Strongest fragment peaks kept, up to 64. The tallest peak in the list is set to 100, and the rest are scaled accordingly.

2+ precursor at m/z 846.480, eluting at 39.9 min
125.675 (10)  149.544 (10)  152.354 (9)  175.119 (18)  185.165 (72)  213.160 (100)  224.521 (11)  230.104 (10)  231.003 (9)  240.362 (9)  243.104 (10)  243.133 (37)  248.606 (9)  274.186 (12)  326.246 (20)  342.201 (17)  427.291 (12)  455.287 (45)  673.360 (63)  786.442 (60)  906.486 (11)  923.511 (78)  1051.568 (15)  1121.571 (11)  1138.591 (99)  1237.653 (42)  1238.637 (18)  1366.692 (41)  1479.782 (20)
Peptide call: LVLEVSQHLGENVVR
Reliability: 99%
Could also be: -
Mods: none
Calculated monoisotopic mass: 1690.9366 Da
Share of listed intensity explained: 88%
Bonds covered: 10 of 14
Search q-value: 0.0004
From protein: ATP synthase subunit beta (SMACR_04164, A0A8S8ZKG8)
Position in protein: 84-98
Species: Sordaria macrospora
Observed mass: 1690.945 Da
Peak identities: 175.119 is y1+; 185.165 is a2+; 213.160 is b2+; 243.133 is internal LE; 274.186 is y2+; 326.246 is b3+; 342.201 is internal VLE; 427.291 is a4+; 455.287 is b4+; 673.360 is y6+; 786.442 is y7+; 906.486 is y8-NH3+; 923.511 is y8+; 1051.568 is y9+; 1121.571 is y10-NH3+; 1138.591 is y10+; 1237.653 is y11+; 1366.692 is y12+; 1479.782 is y13+

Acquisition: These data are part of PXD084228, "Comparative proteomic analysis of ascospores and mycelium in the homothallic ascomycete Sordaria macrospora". Species of origin: Sordaria macrospora. Experimental condition: genotype: wild type; medium: SWG medium. For digestion, trypsin was used. Measured on Q Exactive HF (HCD).